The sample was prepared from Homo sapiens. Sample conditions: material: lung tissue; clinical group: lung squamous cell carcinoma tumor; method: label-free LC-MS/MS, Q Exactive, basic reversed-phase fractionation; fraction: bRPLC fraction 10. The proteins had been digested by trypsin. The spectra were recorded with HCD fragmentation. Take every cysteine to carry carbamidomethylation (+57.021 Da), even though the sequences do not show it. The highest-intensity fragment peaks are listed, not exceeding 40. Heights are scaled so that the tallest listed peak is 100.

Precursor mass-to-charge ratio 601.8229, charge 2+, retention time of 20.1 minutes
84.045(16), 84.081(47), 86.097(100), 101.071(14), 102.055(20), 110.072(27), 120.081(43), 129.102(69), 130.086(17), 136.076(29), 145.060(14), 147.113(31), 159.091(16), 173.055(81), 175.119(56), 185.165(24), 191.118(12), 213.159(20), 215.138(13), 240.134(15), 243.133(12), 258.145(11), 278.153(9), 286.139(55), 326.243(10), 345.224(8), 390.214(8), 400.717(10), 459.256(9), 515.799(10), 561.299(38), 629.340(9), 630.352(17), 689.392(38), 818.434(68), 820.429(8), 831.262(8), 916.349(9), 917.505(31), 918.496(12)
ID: [Carbamyl]-ELVEKSEAVR 99%
PTMs: carbamylation on the N-terminus
Calculated mass: 1201.6303 Da
Bonds covered: 7 of 9
Measured neutral mass: 1201.631 Da
Order taken from the database: S6-E7, A8-V9
Matched peaks:
84.045(16) (imm. E-H2O), 84.081(47) (imm. K-NH3), 86.097(100) (imm. L/I), 101.071(14) (n/a), 102.055(20) (imm. E), 110.072(27) (n/a), 120.081(43) (n/a), 129.102(69) (n/a), 130.086(17) (n/a), 136.076(29) (n/a), 145.060(14) (a1+), 147.113(31) (n/a), 159.091(16) (n/a), 173.055(81) (b1+), 175.119(56) (y1+), 185.165(24) (int LV-CO), 191.118(12) (n/a), 213.159(20) (int LV), 215.138(13) (n/a), 240.134(15) (n/a), 243.133(12) (n/a), 258.145(11) (a2+), 278.153(9) (n/a), 286.139(55) (b2+), 326.243(10) (n/a), 345.224(8) (y3+), 390.214(8) (n/a), 400.717(10) (y7-H2O++), 459.256(9) (y8++), 515.799(10) (y9++), 561.299(38) (y5+), 629.340(9) (n/a), 630.352(17) (n/a), 689.392(38) (y6+), 818.434(68) (y7+), 820.429(8) (n/a), 831.262(8) (n/a), 916.349(9) (n/a), 917.505(31) (y8+), 918.496(12) (n/a)